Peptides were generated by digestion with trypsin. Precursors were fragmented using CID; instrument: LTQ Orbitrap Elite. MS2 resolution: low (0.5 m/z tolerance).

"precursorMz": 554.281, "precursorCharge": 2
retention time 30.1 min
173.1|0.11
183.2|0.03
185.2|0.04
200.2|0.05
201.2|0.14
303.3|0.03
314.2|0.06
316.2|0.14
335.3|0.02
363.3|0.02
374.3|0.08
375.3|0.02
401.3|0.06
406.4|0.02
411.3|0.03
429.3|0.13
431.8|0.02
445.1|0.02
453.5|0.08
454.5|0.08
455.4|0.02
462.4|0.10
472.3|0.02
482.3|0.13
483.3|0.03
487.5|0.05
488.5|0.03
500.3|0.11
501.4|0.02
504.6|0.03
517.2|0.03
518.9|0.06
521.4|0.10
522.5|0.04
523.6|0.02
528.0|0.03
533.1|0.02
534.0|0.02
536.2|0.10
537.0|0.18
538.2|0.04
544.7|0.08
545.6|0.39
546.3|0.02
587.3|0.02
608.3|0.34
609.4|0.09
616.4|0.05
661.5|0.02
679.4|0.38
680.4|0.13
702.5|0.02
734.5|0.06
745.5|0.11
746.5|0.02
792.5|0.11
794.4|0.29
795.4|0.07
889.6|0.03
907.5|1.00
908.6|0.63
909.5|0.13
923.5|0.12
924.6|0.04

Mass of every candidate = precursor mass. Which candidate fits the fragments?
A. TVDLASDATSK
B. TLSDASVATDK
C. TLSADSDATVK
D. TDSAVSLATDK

Answer: A
Matched b and y ions by option: 14 for A, 4 for B, 2 for C and 3 for D.

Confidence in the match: 0.99
Fragment ions: 335.3 y3 | 406.4 y4 | 521.4 y5 | 608.3 y6 | 679.4 y7 | 792.5 y8 | 907.5 y9 | 454.5 y9++ | 201.2 b2 | 316.2 b3 | 429.3 b4 | 500.3 b5 | 587.3 b6 | 702.5 b7 | 183.2 b2-H2O | 411.3 b4-H2O | 482.3 b5-H2O | 173.1 a2 | 401.3 a4 | 745.5 a8 | 545.6 p-H2O++ | 483.3 b5-H2O isotope | 501.4 b5 isotope | 522.5 y5 isotope | 609.4 y6 isotope | 680.4 y7 isotope | 908.6 y9 isotope